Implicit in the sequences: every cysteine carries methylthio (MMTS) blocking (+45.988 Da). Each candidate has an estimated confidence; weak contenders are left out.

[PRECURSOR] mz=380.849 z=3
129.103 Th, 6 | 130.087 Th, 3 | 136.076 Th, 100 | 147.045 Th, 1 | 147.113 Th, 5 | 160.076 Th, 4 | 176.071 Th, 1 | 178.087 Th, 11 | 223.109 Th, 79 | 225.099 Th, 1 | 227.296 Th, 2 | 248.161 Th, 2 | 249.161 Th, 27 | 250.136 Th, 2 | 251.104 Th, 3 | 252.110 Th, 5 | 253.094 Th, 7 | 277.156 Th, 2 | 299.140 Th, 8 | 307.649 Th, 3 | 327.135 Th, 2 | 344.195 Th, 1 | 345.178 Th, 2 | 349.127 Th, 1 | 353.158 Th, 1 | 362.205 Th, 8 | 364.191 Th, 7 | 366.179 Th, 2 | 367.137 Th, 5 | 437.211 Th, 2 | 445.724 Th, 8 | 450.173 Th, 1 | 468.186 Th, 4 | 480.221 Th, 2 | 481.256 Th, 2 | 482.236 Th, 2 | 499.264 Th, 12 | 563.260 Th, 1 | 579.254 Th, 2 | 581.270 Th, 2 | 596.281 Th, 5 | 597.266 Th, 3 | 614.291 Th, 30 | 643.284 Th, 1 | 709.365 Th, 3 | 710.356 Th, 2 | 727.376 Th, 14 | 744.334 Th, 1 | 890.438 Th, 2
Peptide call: SYYIDHNTK - high, 99%
Molecular formula: C51H73N13O17 | Monoisotopic mass: 1139.5247 Da | Explained intensity: 93% | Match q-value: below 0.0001 | Neutral mass: 1139.525 Da | Residues whose order the peaks leave open: S1-Y2
Interpreted peaks:
ion	m/z
y1	147.113
y2	248.161
y3	362.205
y4	499.264
y4^2+	250.136
y5	614.291
y5^2+	307.649
y6	727.376
y6^2+	364.191
y7	890.438
y7^2+	445.724
b2	251.104
y1-18	129.103
y1-17	130.087
y3-18	344.195
y3-17	345.178
y4-18	481.256
y4-17	482.236
y5-18	596.281
y5-17	597.266
y6-18	709.365
y6-17	710.356
y7-17^2+	437.211
a2	223.109
internal DH-28	225.099
internal YI-28	249.161
internal HN	252.110
internal DH	253.094
internal YI	277.156
internal YY-28	299.140
internal YY	327.135
internal HNT	353.158
internal IDH	366.179
internal DHN	367.137
internal DHNT	468.186
internal IDHN	480.221
imm(Y)	136.076

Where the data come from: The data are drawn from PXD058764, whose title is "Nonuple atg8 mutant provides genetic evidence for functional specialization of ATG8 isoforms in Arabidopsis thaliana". The sample derives from Arabidopsis thaliana. Sample details: strain: Col-0; material: seedlings, 7-day-old; extract: streptavidin pull-down of biotinylated proteins, on-bead trypsin digest. The peptides result from digestion with trypsin. Fragmentation by HCD; spectra measured on Orbitrap Exploris 480.